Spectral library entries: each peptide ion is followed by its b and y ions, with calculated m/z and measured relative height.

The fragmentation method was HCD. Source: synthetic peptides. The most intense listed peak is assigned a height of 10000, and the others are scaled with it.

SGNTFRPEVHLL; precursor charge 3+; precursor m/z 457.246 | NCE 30
* moz = 132.102; intensity = 1200; id = y1
* moz = 145.061; intensity = 10000; id = b2
* moz = 245.186; intensity = 5098; id = y2
* moz = 259.104; intensity = 1300; id = b3
* moz = 332.164; intensity = 600; id = b6 2+
* moz = 354.208; intensity = 700; id = y6 2+
* moz = 360.151; intensity = 700; id = b4
* moz = 382.245; intensity = 3601; id = y3
* moz = 432.259; intensity = 1400; id = y7 2+
* moz = 445.212; intensity = 400; id = b8 2+
* moz = 481.313; intensity = 1200; id = y4
* moz = 505.793; intensity = 6001; id = y8 2+
* moz = 556.317; intensity = 5200; id = y9 2+
* moz = 613.338; intensity = 7402; id = y10 2+
* moz = 641.849; intensity = 6699; id = y11 2+
* moz = 707.409; intensity = 2000; id = y6
* moz = 889.416; intensity = 700; id = b8
* moz = 988.485; intensity = 1500; id = b9
* moz = 1010.578; intensity = 500; id = y8

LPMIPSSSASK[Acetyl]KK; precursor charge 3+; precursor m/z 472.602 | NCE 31
* moz = 147.113; intensity = 400; id = y1
* moz = 211.144; intensity = 800; id = b2
* moz = 266.676; intensity = 300; id = y4 2+
* moz = 275.208; intensity = 300; id = y2
* moz = 302.195; intensity = 200; id = y5 2+
* moz = 342.185; intensity = 2200; id = b3
* moz = 345.711; intensity = 600; id = y6 2+
* moz = 389.227; intensity = 400; id = y7 2+
* moz = 432.743; intensity = 500; id = y8 2+
* moz = 445.313; intensity = 300; id = y3
* moz = 455.269; intensity = 500; id = b4
* moz = 481.269; intensity = 10000; id = y9 2+
* moz = 532.345; intensity = 1200; id = y4
* moz = 537.811; intensity = 2500; id = y10 2+
* moz = 603.382; intensity = 800; id = y5
* moz = 651.858; intensity = 1000; id = y12 2+
* moz = 690.414; intensity = 1000; id = y6
* moz = 777.446; intensity = 1200; id = y7
* moz = 864.479; intensity = 1300; id = y8
* moz = 961.531; intensity = 4800; id = y9
* moz = 1074.615; intensity = 300; id = y10

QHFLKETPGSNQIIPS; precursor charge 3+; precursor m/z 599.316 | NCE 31
* moz = 106.050; intensity = 300; id = y1
* moz = 203.103; intensity = 10000; id = y2
* moz = 266.125; intensity = 500; id = b2
* moz = 316.187; intensity = 200; id = y3
* moz = 413.193; intensity = 300; id = b3
* moz = 526.277; intensity = 100; id = b4
* moz = 563.288; intensity = 100; id = b10 2+
* moz = 620.309; intensity = 1100; id = b11 2+
* moz = 684.339; intensity = 1600; id = b12 2+
* moz = 740.881; intensity = 700; id = b13 2+
* moz = 783.415; intensity = 100; id = b6
* moz = 797.423; intensity = 200; id = b14 2+
* moz = 884.462; intensity = 200; id = b7

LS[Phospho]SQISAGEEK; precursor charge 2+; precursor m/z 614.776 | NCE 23
* moz = 147.113; intensity = 800; id = y1
* moz = 276.155; intensity = 1600; id = y2
* moz = 281.090; intensity = 1801; id = b2
* moz = 462.219; intensity = 1801; id = y4
* moz = 496.180; intensity = 600; id = b4
* moz = 533.257; intensity = 2100; id = y5
* moz = 609.264; intensity = 1700; id = b5
* moz = 620.289; intensity = 10000; id = y6
* moz = 733.373; intensity = 5098; id = y7
* moz = 861.431; intensity = 1600; id = y8
* moz = 948.463; intensity = 3101; id = y9
* moz = 1115.462; intensity = 1100; id = y10

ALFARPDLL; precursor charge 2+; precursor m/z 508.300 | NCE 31
* moz = 132.102; intensity = 1500; id = y1
* moz = 185.128; intensity = 1899; id = b2
* moz = 245.186; intensity = 700; id = y2
* moz = 457.266; intensity = 500; id = y4
* moz = 613.367; intensity = 600; id = y5
* moz = 684.404; intensity = 2900; id = y6
* moz = 771.415; intensity = 1600; id = b7
* moz = 831.472; intensity = 10000; id = y7
* moz = 884.499; intensity = 700; id = b8
* moz = 944.556; intensity = 500; id = y8

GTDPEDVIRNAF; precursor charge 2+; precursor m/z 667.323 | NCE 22
* moz = 159.076; intensity = 400; id = b2
* moz = 166.086; intensity = 700; id = y1
* moz = 237.123; intensity = 400; id = y2
* moz = 274.103; intensity = 600; id = b3
* moz = 351.166; intensity = 300; id = y3
* moz = 371.156; intensity = 200; id = b4
* moz = 500.199; intensity = 300; id = b5
* moz = 507.267; intensity = 1801; id = y4
* moz = 530.775; intensity = 10000; id = y9 2+
* moz = 549.265; intensity = 400; id = b10 2+
* moz = 584.783; intensity = 3401; id = b11 2+
* moz = 588.288; intensity = 2300; id = y10 2+
* moz = 615.226; intensity = 400; id = b6
* moz = 620.352; intensity = 1600; id = y5
* moz = 714.294; intensity = 800; id = b7
* moz = 719.420; intensity = 600; id = y6
* moz = 827.378; intensity = 600; id = b8
* moz = 834.447; intensity = 600; id = y7
* moz = 963.489; intensity = 200; id = y8
* moz = 983.479; intensity = 300; id = b9
* moz = 1060.542; intensity = 1400; id = y9
* moz = 1097.522; intensity = 200; id = b10
* moz = 1168.559; intensity = 200; id = b11
* moz = 1175.569; intensity = 300; id = y10

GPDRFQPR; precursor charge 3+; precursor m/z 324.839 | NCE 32
* moz = 155.081; intensity = 800; id = b2
* moz = 175.119; intensity = 6699; id = y1
* moz = 272.172; intensity = 4099; id = y2
* moz = 352.204; intensity = 4900; id = y5 2+
* moz = 400.230; intensity = 600; id = y3
* moz = 409.717; intensity = 10000; id = y6 2+
* moz = 458.243; intensity = 1200; id = y7 2+
* moz = 547.299; intensity = 2500; id = y4

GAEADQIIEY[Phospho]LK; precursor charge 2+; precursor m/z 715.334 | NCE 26
* moz = 129.066; intensity = 2800; id = b2
* moz = 147.113; intensity = 1200; id = y1
* moz = 258.108; intensity = 3201; id = b3
* moz = 260.197; intensity = 1400; id = y2
* moz = 329.146; intensity = 1600; id = b4
* moz = 444.173; intensity = 1801; id = b5
* moz = 503.227; intensity = 2500; id = y3
* moz = 551.265; intensity = 200; id = y8 2+
* moz = 572.231; intensity = 1100; id = b6
* moz = 586.784; intensity = 300; id = y9 2+
* moz = 632.269; intensity = 5000; id = y4
* moz = 651.305; intensity = 900; id = y10 2+
* moz = 685.315; intensity = 2600; id = b7
* moz = 686.823; intensity = 300; id = y11 2+
* moz = 745.353; intensity = 10000; id = y5
* moz = 798.399; intensity = 1200; id = b8
* moz = 858.437; intensity = 4600; id = y6
* moz = 927.442; intensity = 500; id = b9
* moz = 986.496; intensity = 1200; id = y7
* moz = 1101.523; intensity = 6201; id = y8
* moz = 1170.471; intensity = 600; id = b10
* moz = 1172.560; intensity = 4199; id = y9
* moz = 1283.556; intensity = 300; id = b11
* moz = 1301.602; intensity = 200; id = y10

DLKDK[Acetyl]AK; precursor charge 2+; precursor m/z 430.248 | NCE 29
* moz = 147.113; intensity = 2000; id = y1
* moz = 218.150; intensity = 1000; id = y2
* moz = 229.118; intensity = 900; id = b2
* moz = 316.192; intensity = 5400; id = y5 2+
* moz = 357.213; intensity = 200; id = b3
* moz = 372.734; intensity = 10000; id = y6 2+
* moz = 388.255; intensity = 2200; id = y3
* moz = 472.240; intensity = 600; id = b4
* moz = 503.282; intensity = 8999; id = y4
* moz = 631.377; intensity = 9702; id = y5
* moz = 642.346; intensity = 700; id = b5
* moz = 713.383; intensity = 700; id = b6
* moz = 744.461; intensity = 300; id = y6

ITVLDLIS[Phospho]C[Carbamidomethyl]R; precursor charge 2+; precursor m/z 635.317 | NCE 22
* moz = 215.139; intensity = 5498; id = b2
* moz = 314.207; intensity = 2700; id = b3
* moz = 335.150; intensity = 1200; id = y2
* moz = 427.292; intensity = 3101; id = b4
* moz = 502.148; intensity = 6201; id = y3
* moz = 528.251; intensity = 4299; id = y8 2+
* moz = 542.318; intensity = 3701; id = b5
* moz = 615.232; intensity = 2600; id = y4
* moz = 655.403; intensity = 2500; id = b6
* moz = 728.316; intensity = 2500; id = y5
* moz = 843.343; intensity = 10000; id = y6
* moz = 956.427; intensity = 8501; id = y7
* moz = 1055.495; intensity = 6602; id = y8
* moz = 1156.543; intensity = 1100; id = y9

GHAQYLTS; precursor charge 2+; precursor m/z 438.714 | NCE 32
* moz = 106.050; intensity = 3799; id = y1
* moz = 195.088; intensity = 5298; id = b2
* moz = 207.098; intensity = 6099; id = y2
* moz = 266.125; intensity = 3000; id = b3
* moz = 386.193; intensity = 800; id = b7 2+
* moz = 394.183; intensity = 6201; id = b4
* moz = 557.247; intensity = 10000; id = b5
* moz = 670.331; intensity = 2500; id = b6

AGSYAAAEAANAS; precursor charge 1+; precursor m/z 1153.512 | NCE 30
* moz = 379.161; intensity = 4321; id = b4
* moz = 450.198; intensity = 8149; id = b5
* moz = 521.235; intensity = 9629; id = b6
* moz = 592.273; intensity = 7778; id = b7
* moz = 721.315; intensity = 10000; id = b8
* moz = 792.352; intensity = 8149; id = b9
* moz = 863.389; intensity = 4321; id = b10
* moz = 1048.469; intensity = 3950; id = b12